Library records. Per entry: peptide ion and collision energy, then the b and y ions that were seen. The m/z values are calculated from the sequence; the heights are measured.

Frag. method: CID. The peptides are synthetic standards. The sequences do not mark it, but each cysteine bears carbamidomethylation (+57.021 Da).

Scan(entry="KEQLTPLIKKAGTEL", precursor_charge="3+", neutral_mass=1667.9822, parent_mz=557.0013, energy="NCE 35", masses=np.array([250.147, 258.145, 261.145, 300.671, 349.198, 362.192, 373.724, 386.203, 405.740, 419.214, 430.266, 462.282, 486.808, 490.251, 499.287, 526.329, 535.334, 585.858, 590.377, 600.335, 618.346, 625.895, 642.400, 654.406, 697.388, 704.930, 706.430, 746.441, 769.451, 770.951, 810.472, 859.525, 923.556, 972.609, 1051.651, 1069.662, 1170.709, 1179.746, 1250.783, 1283.793, 1307.805]), heights=np.array([0.01, 0.02, 0.01, 0.02, 0.02, 0.01, 0.04, 0.01, 0.02, 0.01, 0.06, 0.01, 0.02, 0.01, 0.04, 0.02, 0.22, 0.08, 0.02, 0.12, 0.12, 0.02, 0.09, 0.02, 0.17, 0.07, 0.32, 0.20, 0.16, 1.00, 0.14, 0.10, 0.06, 0.01, 0.02, 0.08, 0.01, 0.01, 0.01, 0.01, 0.01]), assignment=["b4++", "b2", "y2", "b5++", "b6++", "y3", "y7++", "b3", "b7++", "y4", "y8++", "b8++", "y9++", "y5", "b4", "b9++", "y10++", "y11++", "b10++", "b5", "y6", "b11++", "y12++", "b12++", "b6", "b13++", "y13++", "y7", "b14++", "y14++", "b7", "y8", "b8", "y9", "b9", "y10", "y11", "b10", "b11", "y12", "b12"])

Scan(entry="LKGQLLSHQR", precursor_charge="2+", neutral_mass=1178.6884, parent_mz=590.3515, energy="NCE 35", masses=np.array([175.119, 242.186, 270.679, 299.208, 303.178, 327.221, 377.222, 427.266, 439.266, 440.236, 441.251, 469.762, 503.296, 527.268, 533.809, 540.350, 640.353, 653.434, 740.466, 753.437, 877.525, 881.495, 938.517, 1005.584, 1066.612]), heights=np.array([0.08, 0.15, 0.02, 0.09, 0.16, 0.01, 0.03, 0.08, 0.01, 0.21, 0.10, 0.58, 0.11, 0.67, 0.59, 0.36, 0.53, 0.25, 0.11, 0.41, 0.15, 0.13, 1.00, 0.15, 0.02]), assignment=["y1", "b2", "b5++", "b3", "y2", "b6++", "y6++", "b4", "b8++", "y3", "y7++", "y8++", "b9++", "y4", "y9++", "b5", "y5", "b6", "b7", "y6", "b8", "y7", "y8", "b9", "y9"])

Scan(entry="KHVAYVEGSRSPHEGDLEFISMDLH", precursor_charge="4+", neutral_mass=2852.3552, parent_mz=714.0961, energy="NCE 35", masses=np.array([258.118, 266.161, 269.161, 276.485, 295.492, 300.169, 324.503, 358.176, 365.230, 376.537, 384.188, 405.547, 414.224, 431.710, 436.267, 437.898, 483.585, 486.251, 496.231, 515.228, 526.599, 545.606, 547.252, 552.773, 576.263, 583.948, 599.330, 602.260, 607.817, 610.287, 628.297, 656.344, 657.307, 664.657, 676.314, 698.398, 703.319, 719.329, 724.873, 751.375, 752.351, 771.848, 780.385, 789.395, 820.375, 827.441, 830.385, 862.408, 862.413, 863.408, 863.891, 875.419, 884.462, 909.094, 931.961, 941.941, 971.495, 985.457, 991.455, 996.482, 1013.968, 1070.016, 1078.489, 1104.539, 1126.558, 1127.596, 1128.024, 1209.555, 1214.628, 1219.566, 1245.074, 1276.588, 1293.108, 1294.608, 1311.680, 1405.630, 1448.739, 1577.782, 1639.742, 1749.830]), heights=np.array([0.01, 0.02, 0.13, 0.01, 0.01, 0.01, 0.01, 0.03, 0.01, 0.01, 0.05, 0.02, 0.01, 0.03, 0.01, 0.02, 0.05, 0.02, 0.03, 0.16, 0.04, 0.03, 0.03, 0.01, 0.02, 0.45, 0.04, 0.53, 0.02, 0.02, 0.03, 0.08, 0.09, 0.97, 0.18, 0.12, 0.11, 0.01, 0.04, 0.23, 0.16, 0.02, 0.17, 0.04, 0.07, 0.07, 0.16, 0.91, 0.91, 0.58, 0.58, 0.28, 0.04, 1.00, 0.19, 0.03, 0.12, 0.05, 0.13, 0.42, 0.04, 0.25, 0.01, 0.05, 0.02, 0.04, 0.04, 0.01, 0.01, 0.02, 0.03, 0.01, 0.04, 0.03, 0.01, 0.01, 0.01, 0.01, 0.01, 0.01]), assignment=["y4++", "b2", "y2", "b7+++", "b8+++", "b5++", "b9+++", "y6++", "b3", "b10+++", "y3", "b11+++", "b7++", "y7++", "b4", "b12+++", "b13+++", "b9++", "y8++", "y4", "b14+++", "b15+++", "y14+++", "y9++", "y15+++", "b16+++", "b5", "y5", "b11++", "y10++", "y16+++", "b12++", "y17+++", "b18+++", "y18+++", "b6", "y12++", "y19+++", "b13++", "b20+++", "y20+++", "y13++", "b21+++", "b14++", "y14++", "b7", "y22+++", "b23+++", "y7", "y23+++", "y15++", "b16++", "b8", "y24+++", "b17++", "y16++", "b9", "y17++", "y8", "b18++", "y18++", "b19++", "y19++", "y9", "b20++", "b10", "y20++", "y21++", "b11", "y10", "y22++", "y11", "b23++", "y23++", "b12", "y12", "b13", "b14", "y14", "b16"])

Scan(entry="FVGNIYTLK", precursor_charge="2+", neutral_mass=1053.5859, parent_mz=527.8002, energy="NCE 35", masses=np.array([147.113, 247.144, 260.197, 304.166, 319.200, 361.245, 376.221, 404.732, 418.208, 454.266, 524.308, 531.293, 637.392, 694.356, 751.435, 795.404, 808.456, 907.525, 908.488]), heights=np.array([0.01, 0.17, 0.02, 0.02, 0.01, 0.06, 0.01, 0.01, 0.03, 0.02, 0.01, 0.01, 0.05, 0.01, 0.04, 0.03, 1.00, 0.04, 0.03]), assignment=["y1", "b2", "y2", "b3", "y5++", "y3", "y6++", "y7++", "b4", "y8++", "y4", "b5", "y5", "b6", "y6", "b7", "y7", "y8", "b8"])

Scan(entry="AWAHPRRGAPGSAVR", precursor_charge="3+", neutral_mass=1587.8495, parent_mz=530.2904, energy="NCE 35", masses=np.array([173.116, 175.119, 245.143, 258.124, 274.187, 282.140, 293.669, 329.161, 329.188, 345.224, 360.190, 432.257, 435.749, 438.241, 466.220, 489.278, 502.270, 513.799, 550.797, 562.326, 563.273, 579.307, 586.331, 622.823, 630.855, 658.342, 666.374, 707.876, 714.389, 719.374, 759.413, 870.490, 875.475, 932.496, 1003.533, 1157.608, 1260.703, 1315.677]), heights=np.array([0.01, 0.09, 0.01, 0.10, 0.01, 0.01, 0.06, 0.01, 0.01, 0.01, 0.01, 0.02, 0.08, 0.08, 0.09, 0.05, 0.04, 0.02, 0.01, 0.07, 0.06, 0.02, 0.15, 0.23, 0.04, 1.00, 0.08, 0.26, 0.11, 0.02, 0.01, 0.01, 0.01, 0.01, 0.01, 0.01, 0.01, 0.01]), assignment=["y3++", "y1", "y5++", "b2", "y2", "b5++", "y6++", "b3", "y7++", "y3", "b6++", "y4", "y9++", "b7++", "b4", "y5", "b9++", "y10++", "b10++", "y11++", "b5", "b11++", "y6", "b12++", "y12++", "b13++", "y13++", "b14++", "y8", "b6", "y14++", "y9", "b7", "b8", "b9", "b11", "y12", "b13"])

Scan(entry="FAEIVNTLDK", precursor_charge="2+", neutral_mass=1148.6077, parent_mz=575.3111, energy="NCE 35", masses=np.array([219.113, 262.140, 295.661, 345.195, 348.155, 375.224, 401.737, 461.239, 466.258, 476.271, 501.777, 560.308, 590.314, 674.351, 689.383, 775.398, 802.467, 888.483, 931.509, 1002.547, 1003.509]), heights=np.array([0.33, 0.09, 0.01, 0.01, 0.41, 0.04, 0.01, 0.33, 0.05, 0.10, 0.02, 0.22, 0.53, 0.03, 1.00, 0.02, 0.56, 0.05, 0.80, 0.07, 0.07]), assignment=["b2", "y2", "y5++", "y6++", "b3", "y3", "y7++", "b4", "y8++", "y4", "y9++", "b5", "y5", "b6", "y6", "b7", "y7", "b8", "y8", "y9", "b9"])

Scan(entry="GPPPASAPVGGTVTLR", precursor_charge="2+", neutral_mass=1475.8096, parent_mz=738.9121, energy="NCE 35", masses=np.array([252.134, 288.203, 349.187, 389.251, 420.224, 450.269, 485.788, 488.319, 507.256, 529.304, 578.293, 589.367, 613.349, 646.388, 661.875, 675.346, 703.410, 710.401, 774.414, 802.478, 831.436, 888.457, 899.531, 970.568, 989.505, 1057.600, 1088.573, 1128.637, 1189.621, 1225.690, 1302.705, 1322.743]), heights=np.array([0.02, 0.01, 0.01, 0.01, 0.03, 0.01, 0.01, 0.01, 0.04, 0.01, 0.11, 0.01, 0.01, 0.01, 1.00, 0.01, 0.04, 0.04, 0.02, 0.01, 0.01, 0.01, 0.59, 0.16, 0.01, 0.08, 0.01, 0.02, 0.01, 0.22, 0.01, 0.21]), assignment=["b3", "y2", "b4", "y3", "b5", "y9++", "y10++", "y4", "b6", "y11++", "b7", "y5", "y13++", "y6", "y14++", "b8", "y7", "y15++", "b9", "y8", "b10", "b11", "y9", "y10", "b12", "y11", "b13", "y12", "b14", "y13", "b15", "y14"])

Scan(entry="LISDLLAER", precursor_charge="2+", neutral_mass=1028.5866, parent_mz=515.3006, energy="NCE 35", masses=np.array([175.119, 227.175, 244.645, 304.162, 314.207, 375.199, 402.217, 429.234, 458.759, 488.283, 542.318, 601.367, 655.403, 716.394, 726.440, 803.426, 855.482, 916.510]), heights=np.array([0.01, 0.21, 0.01, 0.05, 0.02, 0.15, 0.01, 0.04, 0.01, 0.12, 0.07, 0.04, 0.09, 0.05, 0.03, 1.00, 0.02, 0.01]), assignment=["y1", "b2", "y4++", "y2", "b3", "y3", "y7++", "b4", "y8++", "y4", "b5", "y5", "b6", "y6", "b7", "y7", "b8", "y8"])

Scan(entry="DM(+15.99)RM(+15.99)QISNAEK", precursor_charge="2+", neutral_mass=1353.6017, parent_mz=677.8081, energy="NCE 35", masses=np.array([263.070, 276.155, 331.179, 347.193, 395.209, 419.171, 447.694, 461.235, 504.716, 540.234, 546.777, 548.267, 566.206, 620.295, 661.352, 694.265, 789.410, 807.349, 894.381, 936.445, 1008.424, 1079.461, 1092.547, 1208.503]), heights=np.array([0.01, 0.01, 0.01, 0.01, 0.01, 0.01, 0.01, 0.02, 0.01, 0.02, 0.02, 0.07, 0.01, 1.00, 0.02, 0.01, 0.01, 0.05, 0.02, 0.01, 0.02, 0.03, 0.01, 0.05]), assignment=["b2", "y2", "y6++", "y3", "y7++", "b3", "b7++", "y4", "b8++", "b9++", "y9++", "y5", "b4", "y10++", "y6", "b5", "y7", "b6", "b7", "y8", "b8", "b9", "y9", "b10"])

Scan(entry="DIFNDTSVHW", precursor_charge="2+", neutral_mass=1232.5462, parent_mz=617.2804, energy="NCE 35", masses=np.array([205.097, 229.118, 315.156, 342.156, 376.187, 441.224, 490.230, 503.225, 515.235, 528.257, 559.767, 605.257, 629.304, 706.304, 744.331, 793.336, 858.374, 892.405, 1005.442, 1029.464]), heights=np.array([0.10, 0.23, 0.01, 0.38, 0.14, 0.07, 0.08, 1.00, 0.14, 0.36, 0.03, 0.14, 0.21, 0.19, 0.22, 0.05, 0.43, 0.16, 0.74, 0.19]), assignment=["y1", "b2", "y5++", "y2", "b3", "y3", "b4", "y8++", "b9++", "y4", "y9++", "b5", "y5", "b6", "y6", "b7", "y7", "b8", "y8", "b9"])